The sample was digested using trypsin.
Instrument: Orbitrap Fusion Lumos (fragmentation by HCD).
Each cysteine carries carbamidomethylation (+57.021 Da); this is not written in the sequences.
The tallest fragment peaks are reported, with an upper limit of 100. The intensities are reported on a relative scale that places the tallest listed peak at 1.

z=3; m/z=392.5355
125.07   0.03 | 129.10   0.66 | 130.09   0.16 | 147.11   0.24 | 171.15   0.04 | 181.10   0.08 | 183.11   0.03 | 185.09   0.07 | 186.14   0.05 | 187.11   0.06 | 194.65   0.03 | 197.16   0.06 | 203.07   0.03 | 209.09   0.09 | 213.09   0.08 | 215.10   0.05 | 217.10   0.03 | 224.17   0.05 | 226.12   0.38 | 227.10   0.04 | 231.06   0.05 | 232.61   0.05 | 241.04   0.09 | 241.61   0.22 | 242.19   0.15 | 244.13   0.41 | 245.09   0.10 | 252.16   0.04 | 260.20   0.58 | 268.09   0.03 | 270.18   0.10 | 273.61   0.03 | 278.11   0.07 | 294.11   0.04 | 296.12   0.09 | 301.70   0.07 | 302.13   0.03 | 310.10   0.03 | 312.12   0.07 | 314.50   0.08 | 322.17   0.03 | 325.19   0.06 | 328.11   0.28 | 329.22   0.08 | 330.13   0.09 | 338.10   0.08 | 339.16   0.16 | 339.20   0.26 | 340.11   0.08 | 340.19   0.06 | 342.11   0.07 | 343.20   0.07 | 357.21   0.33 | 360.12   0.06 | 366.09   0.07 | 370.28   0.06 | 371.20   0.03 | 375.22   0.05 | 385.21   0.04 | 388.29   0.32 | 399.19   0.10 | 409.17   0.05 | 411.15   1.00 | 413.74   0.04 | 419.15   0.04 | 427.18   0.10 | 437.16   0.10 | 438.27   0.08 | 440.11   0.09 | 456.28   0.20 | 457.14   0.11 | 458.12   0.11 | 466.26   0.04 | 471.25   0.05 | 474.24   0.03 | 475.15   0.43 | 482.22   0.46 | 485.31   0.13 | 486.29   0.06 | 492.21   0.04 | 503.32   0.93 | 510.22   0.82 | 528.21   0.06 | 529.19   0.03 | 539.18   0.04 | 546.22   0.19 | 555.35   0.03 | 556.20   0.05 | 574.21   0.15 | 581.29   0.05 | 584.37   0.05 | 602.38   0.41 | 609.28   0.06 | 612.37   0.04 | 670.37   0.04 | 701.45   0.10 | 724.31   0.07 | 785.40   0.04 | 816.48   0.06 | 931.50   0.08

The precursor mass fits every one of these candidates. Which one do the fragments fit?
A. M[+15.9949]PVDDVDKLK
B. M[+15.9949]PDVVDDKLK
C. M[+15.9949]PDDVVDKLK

Answer: C
Totals of matched b and y ions: 12 for A, 11 for B and 16 for C.

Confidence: firm, 99%
Labelled peaks: {"y(1) +K": 147.11, "y(2) +L": 260.20, "y(3) +K": 388.29, "y(3)++": 194.65, "y(4) +D": 503.32, "y(4)++": 252.16, "y(5) +V": 602.38, "y(5)++": 301.70, "y(6) +V": 701.45, "y(7) +D": 816.48, "y(8) +D": 931.50, "y(8)++": 466.26, "b(2) +M[+15.9949]P": 245.09, "b(3) +D": 360.12, "b(4) +D": 475.15, "b(5) +V": 574.21, "y(1)-H2O": 129.10, "y(1)-NH3": 130.09, "y(2)-H2O": 242.19, "y(3)-H2O": 370.28, "y(3)-NH3++": 186.14, "y(4)-H2O": 485.31, "y(4)-NH3": 486.29, "y(5)-H2O": 584.37, "b(2)-CH4SO": 181.10, "b(3)-CH4SO": 296.12, "b(3)-H2O": 342.11, "b(4)-CH4SO": 411.15, "b(4)-H2O": 457.14, "b(5)-CH4SO": 510.22, "b(5)-H2O": 556.20, "b(6)-CH4SO": 609.28, "b(7)-CH4SO": 724.31, "a(2)": 217.10, "a(5)": 546.22, "parent-CH4SO+++": 371.20, "internal PDD": 328.11, "internal DDV": 330.13, "internal VDK": 343.20, "internal DKL": 357.21, "internal PDDV": 427.18, "internal VDKL": 456.28}